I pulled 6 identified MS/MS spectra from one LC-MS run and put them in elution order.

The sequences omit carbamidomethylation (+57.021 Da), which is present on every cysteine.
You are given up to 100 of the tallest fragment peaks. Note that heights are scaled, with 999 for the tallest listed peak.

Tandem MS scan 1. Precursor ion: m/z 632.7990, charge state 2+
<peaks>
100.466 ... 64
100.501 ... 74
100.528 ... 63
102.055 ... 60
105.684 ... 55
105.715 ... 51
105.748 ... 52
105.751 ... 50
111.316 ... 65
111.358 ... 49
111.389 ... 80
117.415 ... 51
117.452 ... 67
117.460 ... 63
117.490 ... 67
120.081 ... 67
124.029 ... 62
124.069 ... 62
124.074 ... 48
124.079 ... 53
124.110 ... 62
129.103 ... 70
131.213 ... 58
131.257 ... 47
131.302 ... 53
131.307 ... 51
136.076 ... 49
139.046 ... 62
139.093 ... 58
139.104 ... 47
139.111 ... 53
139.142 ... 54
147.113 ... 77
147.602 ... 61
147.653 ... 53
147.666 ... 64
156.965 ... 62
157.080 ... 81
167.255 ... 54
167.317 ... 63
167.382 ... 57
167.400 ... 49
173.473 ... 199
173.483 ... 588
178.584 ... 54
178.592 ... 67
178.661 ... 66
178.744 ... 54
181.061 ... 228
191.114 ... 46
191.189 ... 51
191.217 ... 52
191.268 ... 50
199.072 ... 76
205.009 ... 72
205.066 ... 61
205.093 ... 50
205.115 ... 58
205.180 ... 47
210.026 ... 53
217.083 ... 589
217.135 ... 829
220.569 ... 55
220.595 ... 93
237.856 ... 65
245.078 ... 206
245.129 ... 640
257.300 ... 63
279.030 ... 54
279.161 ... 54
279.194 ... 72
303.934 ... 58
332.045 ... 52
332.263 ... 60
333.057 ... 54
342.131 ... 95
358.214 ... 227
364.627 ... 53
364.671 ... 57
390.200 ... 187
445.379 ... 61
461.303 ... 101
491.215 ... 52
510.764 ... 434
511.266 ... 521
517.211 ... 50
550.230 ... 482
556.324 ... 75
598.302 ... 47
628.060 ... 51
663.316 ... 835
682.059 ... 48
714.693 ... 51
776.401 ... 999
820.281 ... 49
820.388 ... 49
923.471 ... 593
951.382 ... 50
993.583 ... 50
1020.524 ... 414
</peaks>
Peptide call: DEPFILCNEK 99%
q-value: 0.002
Taxon: Nitratidesulfovibrio vulgaris
Precursor neutral mass: 1263.583 Da
Peptide ends: one end was not made by the enzyme
Fragment ions:
102.055 immonium E
120.081 immonium F
129.103 y1-H2O
147.113 y1
217.083 a2
245.078 b2
342.131 b3
358.214 internal PFI
390.200 y3
510.764 y8++
511.266 y8++ 13C
517.211 internal LCNE
550.230 y4
663.316 y5
776.401 y6
923.471 y7
1020.524 y8

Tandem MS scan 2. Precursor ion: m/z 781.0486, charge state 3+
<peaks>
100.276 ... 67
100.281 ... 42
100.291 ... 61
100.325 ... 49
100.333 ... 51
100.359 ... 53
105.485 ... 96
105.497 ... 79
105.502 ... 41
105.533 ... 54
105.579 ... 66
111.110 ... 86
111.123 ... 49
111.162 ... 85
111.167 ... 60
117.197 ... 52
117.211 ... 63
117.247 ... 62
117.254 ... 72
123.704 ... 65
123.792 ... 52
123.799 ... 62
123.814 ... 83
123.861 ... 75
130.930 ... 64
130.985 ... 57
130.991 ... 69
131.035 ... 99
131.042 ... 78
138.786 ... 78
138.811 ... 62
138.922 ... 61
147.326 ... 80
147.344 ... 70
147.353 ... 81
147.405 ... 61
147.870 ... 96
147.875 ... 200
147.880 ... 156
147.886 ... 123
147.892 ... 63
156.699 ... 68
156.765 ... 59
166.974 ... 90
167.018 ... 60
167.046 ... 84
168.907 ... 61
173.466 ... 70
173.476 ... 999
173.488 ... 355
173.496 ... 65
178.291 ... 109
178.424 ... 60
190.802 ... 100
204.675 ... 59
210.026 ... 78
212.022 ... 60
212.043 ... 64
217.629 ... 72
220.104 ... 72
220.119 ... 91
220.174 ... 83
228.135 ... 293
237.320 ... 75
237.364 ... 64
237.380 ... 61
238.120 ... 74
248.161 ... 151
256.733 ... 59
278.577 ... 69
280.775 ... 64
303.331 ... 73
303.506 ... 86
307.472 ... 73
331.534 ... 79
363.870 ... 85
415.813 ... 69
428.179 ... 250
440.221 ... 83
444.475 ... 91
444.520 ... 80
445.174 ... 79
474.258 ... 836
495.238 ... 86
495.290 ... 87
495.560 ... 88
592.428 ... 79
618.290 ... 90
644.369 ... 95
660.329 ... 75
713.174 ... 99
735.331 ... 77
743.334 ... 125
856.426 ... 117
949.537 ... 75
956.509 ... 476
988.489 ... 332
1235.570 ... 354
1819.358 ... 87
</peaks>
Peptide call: NGGDTANLLTPSAGDPNTGIPETK at M+1 85%
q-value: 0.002
Taxon: Nitratidesulfovibrio vulgaris
Precursor neutral mass: 2340.124 Da (M+1 peak)
Fragment ions:
248.161 y2
445.174 b5
474.258 y4
644.369 y6
743.334 b8
856.426 b9
956.509 y9

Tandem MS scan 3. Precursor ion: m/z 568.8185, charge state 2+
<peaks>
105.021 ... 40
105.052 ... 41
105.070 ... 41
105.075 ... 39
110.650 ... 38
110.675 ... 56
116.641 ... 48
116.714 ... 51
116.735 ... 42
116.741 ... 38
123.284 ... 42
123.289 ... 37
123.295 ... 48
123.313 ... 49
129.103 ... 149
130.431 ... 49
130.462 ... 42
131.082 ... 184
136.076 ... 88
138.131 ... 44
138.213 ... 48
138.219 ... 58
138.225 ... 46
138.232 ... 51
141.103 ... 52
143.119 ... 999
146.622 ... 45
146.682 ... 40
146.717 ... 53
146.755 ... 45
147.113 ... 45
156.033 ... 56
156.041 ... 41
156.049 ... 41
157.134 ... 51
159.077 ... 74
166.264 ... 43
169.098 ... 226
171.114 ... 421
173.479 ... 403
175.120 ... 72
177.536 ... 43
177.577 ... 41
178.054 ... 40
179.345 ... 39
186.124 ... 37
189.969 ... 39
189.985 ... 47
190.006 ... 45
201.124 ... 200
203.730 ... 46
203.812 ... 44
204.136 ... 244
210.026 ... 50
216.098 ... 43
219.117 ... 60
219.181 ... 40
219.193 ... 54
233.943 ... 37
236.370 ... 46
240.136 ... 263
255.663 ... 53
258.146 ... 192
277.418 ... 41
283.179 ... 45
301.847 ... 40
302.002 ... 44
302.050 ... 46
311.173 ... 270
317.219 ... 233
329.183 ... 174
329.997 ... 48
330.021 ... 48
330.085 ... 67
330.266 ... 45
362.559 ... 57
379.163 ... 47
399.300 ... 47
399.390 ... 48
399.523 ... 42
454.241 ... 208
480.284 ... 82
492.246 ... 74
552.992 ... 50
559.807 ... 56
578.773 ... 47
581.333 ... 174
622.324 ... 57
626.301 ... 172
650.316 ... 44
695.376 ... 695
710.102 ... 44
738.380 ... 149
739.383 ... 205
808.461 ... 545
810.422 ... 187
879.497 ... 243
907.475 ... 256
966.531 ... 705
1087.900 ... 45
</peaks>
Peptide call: GLSAINTYLGK 99%
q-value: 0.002
Taxon: Nitratidesulfovibrio vulgaris
Precursor neutral mass: 1135.622 Da
Peptide ends: one end was not made by the enzyme
Fragment ions:
129.103 y1-H2O
131.082 internal SA-CO
136.076 immonium Y
143.119 a2
147.113 y1
159.077 internal SA
171.114 b2
186.124 y2-H2O
201.124 internal LS
204.136 y2
216.098 internal NT
240.136 b3-H2O
258.146 b3
311.173 b4-H2O
317.219 y3
329.183 b4
379.163 internal NTY
480.284 y4
492.246 internal INTY
581.333 y5
695.376 y6
808.461 y7
879.497 y8
966.531 y9

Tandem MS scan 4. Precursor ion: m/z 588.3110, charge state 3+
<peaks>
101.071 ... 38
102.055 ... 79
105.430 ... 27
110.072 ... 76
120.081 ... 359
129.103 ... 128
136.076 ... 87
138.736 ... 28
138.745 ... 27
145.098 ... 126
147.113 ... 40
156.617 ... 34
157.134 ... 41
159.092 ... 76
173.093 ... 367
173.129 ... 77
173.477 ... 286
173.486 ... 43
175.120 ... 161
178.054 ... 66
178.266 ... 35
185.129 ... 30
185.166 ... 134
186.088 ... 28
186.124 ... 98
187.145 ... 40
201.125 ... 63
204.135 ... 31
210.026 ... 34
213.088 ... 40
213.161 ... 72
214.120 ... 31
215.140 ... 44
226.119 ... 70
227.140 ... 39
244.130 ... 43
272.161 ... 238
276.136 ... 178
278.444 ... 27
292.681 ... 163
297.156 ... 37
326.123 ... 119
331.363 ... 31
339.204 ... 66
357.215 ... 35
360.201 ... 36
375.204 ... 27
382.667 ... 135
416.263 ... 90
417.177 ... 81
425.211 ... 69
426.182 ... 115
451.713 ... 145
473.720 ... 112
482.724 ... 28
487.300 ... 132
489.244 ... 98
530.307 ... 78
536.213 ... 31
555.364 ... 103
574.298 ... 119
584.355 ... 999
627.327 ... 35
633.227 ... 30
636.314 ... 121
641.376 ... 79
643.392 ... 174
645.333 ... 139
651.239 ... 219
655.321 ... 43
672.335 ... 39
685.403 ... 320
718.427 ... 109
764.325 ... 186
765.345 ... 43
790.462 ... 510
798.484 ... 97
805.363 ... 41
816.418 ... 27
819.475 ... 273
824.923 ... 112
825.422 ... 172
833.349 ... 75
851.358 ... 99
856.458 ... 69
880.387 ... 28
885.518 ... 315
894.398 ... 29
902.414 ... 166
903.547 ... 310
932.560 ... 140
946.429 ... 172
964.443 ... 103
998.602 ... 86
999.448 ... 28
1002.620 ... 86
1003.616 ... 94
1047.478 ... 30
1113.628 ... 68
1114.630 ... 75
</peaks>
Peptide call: IPDADHDISITPAQLR at M+1 99%
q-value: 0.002
Taxon: Nitratidesulfovibrio vulgaris
Precursor neutral mass: 1761.911 Da (M+1 peak)
Fragment ions:
101.071 immonium Q
110.072 immonium H
175.120 y1
292.681 y5++
297.156 internal PAQ
382.667 b7++
416.263 y3
473.720 b9-H2O++
482.724 b9++
487.300 y4
536.213 internal PDADH
584.355 y5
651.239 internal PDADHD
685.403 y6
764.325 b7
798.484 y7
824.923 y15++
825.422 y15++ 13C
885.518 y8
946.429 b9-H2O
964.443 b9
998.602 y9
1113.628 y10
1114.630 y10 13C

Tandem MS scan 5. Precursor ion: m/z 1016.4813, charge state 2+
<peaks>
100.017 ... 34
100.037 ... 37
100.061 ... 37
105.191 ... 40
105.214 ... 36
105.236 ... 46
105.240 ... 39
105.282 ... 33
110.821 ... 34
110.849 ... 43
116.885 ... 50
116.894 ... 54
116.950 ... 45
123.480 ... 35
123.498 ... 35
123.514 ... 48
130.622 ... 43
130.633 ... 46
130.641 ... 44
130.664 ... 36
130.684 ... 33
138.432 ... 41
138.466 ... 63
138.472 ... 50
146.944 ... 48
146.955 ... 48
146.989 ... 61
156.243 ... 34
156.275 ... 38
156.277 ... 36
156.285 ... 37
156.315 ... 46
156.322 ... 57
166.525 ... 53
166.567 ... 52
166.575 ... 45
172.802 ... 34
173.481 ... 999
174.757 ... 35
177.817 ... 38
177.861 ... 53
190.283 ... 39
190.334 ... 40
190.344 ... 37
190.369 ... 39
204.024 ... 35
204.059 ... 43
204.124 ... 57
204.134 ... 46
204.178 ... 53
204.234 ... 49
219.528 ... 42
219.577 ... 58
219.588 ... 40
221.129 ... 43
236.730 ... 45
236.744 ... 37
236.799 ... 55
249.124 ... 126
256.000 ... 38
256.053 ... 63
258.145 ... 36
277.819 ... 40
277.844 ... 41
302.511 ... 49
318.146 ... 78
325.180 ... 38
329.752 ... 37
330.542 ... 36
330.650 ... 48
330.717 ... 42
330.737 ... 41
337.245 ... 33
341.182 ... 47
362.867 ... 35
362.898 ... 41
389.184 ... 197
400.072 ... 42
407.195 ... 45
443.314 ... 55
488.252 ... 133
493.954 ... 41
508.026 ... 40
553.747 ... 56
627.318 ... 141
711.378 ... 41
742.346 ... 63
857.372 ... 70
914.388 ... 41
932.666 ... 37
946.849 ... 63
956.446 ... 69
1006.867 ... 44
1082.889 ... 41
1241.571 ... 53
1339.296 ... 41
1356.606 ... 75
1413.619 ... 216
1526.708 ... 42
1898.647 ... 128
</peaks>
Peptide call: TFSAVLGN(deam)GEVVDDFDFAK 99%
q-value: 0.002
Taxon: Nitratidesulfovibrio vulgaris
Precursor neutral mass: 2030.948 Da
Fragment ions:
221.129 a2
249.124 b2
258.145 internal SAV
318.146 b3-H2O
389.184 b4-H2O
407.195 b4
488.252 b5-H2O
627.318 y5
742.346 y6
857.372 y7
956.446 y8
1241.571 y11
1356.606 y12
1413.619 y13
1526.708 y14

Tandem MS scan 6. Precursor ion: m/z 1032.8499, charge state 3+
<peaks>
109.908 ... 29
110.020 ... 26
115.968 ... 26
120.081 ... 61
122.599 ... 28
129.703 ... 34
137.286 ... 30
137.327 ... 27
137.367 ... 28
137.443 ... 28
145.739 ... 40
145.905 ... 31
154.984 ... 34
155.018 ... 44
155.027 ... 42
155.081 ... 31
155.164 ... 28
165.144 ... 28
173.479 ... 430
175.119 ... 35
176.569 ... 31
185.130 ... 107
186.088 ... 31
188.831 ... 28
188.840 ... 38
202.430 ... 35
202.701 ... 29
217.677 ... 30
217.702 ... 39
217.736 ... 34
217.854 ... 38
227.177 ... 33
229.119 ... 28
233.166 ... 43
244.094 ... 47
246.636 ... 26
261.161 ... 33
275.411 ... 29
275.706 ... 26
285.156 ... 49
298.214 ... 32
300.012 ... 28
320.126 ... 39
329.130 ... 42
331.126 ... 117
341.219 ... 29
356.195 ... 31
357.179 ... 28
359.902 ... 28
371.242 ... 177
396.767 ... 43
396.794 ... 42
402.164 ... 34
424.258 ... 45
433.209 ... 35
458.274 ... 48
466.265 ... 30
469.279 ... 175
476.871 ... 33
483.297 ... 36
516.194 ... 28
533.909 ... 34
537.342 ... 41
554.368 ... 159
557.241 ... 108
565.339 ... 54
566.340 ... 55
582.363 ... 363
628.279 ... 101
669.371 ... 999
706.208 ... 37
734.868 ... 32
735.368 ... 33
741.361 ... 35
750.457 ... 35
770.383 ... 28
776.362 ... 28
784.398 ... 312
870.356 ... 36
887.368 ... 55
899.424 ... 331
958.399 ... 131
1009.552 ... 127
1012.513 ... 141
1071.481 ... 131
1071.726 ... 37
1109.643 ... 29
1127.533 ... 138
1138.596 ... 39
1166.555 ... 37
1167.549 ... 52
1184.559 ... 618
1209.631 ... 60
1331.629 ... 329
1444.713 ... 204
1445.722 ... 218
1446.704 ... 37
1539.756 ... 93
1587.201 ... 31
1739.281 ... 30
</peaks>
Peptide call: LAVGQLPACVEASN(deam)GAILFGDLDDPNSPVR 90%
Taxon: Nitratidesulfovibrio vulgaris
Precursor neutral mass: 3095.528 Da
Fragment ions:
120.081 immonium F
175.119 y1
185.130 b2
186.088 internal GQ
227.177 internal IL
229.119 internal VE
233.166 internal LF-CO
244.094 internal N(deam)GA
261.161 internal LF
285.156 internal VGQ
298.214 internal AIL
320.126 internal FGD
329.130 internal PAC
331.126 internal ASN(deam)G
341.219 b4
356.195 internal AVGQ
357.179 internal N(deam)GAI
371.242 y3
433.209 internal LFGD
458.274 y4
469.279 b5
554.368 a6
557.241 internal PACVE
565.339 b6-NH3
582.363 b6
628.279 internal PACVEA
669.371 y6
750.457 b8
784.398 y7
899.424 y8
1009.552 b10
1012.513 y9
1127.533 y10
1138.596 b11
1166.555 y11-H2O
1167.549 y11-H2O 13C
1184.559 y11
1209.631 b12
1331.629 y12
1444.713 y13
1445.722 y13 13C
1539.756 b16

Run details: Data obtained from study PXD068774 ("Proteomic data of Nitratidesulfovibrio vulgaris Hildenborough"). Sample source (organism): Nitratidesulfovibrio vulgaris str. Hildenborough. The study examines how the sulfonamide antibiotic sulfamethoxazole (SMX) affects the physiology and proteome of the sulfate-reducing bacterium Nitratidesulfovibrio vulgaris Hildenborough, which transforms SMX anaerobically. Triplicate cultures grown on hydrogen plus acetate with sulfate, with or without 100 µM SMX, and SMX cultures grown with lactate and sulfate were harvested in stationary phase for label-free shotgun proteomics. Sample details: strain: Hildenborough DSM 644; material: whole cell pellet; treatment: no sulfamethoxazole; dose: 0 µM; medium: hydrogen, acetate, sulfate; time: day 31, late stationary phase; extract: tryptic digest of crude extract. Protease: trypsin. Data were collected with HCD fragmentation on Orbitrap Fusion.